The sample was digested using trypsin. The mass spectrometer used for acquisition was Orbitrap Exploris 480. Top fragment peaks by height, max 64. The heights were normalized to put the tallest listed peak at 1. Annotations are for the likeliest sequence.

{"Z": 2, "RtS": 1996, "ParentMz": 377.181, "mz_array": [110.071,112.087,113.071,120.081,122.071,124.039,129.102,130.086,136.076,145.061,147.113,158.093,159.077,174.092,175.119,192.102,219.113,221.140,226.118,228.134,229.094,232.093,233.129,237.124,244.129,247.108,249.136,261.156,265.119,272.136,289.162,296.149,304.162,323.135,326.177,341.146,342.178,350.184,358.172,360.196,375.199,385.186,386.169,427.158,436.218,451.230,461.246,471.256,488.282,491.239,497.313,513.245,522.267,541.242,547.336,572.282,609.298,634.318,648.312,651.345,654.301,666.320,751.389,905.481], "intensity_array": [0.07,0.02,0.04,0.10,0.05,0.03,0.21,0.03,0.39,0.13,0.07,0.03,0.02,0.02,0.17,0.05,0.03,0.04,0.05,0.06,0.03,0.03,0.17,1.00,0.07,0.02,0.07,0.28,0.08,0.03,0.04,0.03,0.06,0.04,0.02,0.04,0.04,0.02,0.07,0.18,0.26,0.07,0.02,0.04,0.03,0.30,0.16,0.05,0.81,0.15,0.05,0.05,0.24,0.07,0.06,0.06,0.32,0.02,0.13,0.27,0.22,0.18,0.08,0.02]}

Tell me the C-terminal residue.
Arginine, symbol R.

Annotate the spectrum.
* 175.119 = y1 +R
* 304.162 = y2 +E
* 451.230 = y3 +F
* 522.267 = y4 +A
* 609.298 = y5 +S
* 666.320 = y6 +G
* 145.061 = b2 +SG
* 232.093 = b3 +S
* 158.093 = y1-NH3
* 296.149 = y5-H2O^2
* 648.312 = y6-H2O
* 112.087 = immonium R-NH3
* 120.081 = immonium F

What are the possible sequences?
SGSAFER 99%

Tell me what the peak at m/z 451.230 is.
The ion y3 gives the peak at m/z 451.230; it corresponds to the last 3 residues (FER), charge 1+.

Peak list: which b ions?
b2 and b3.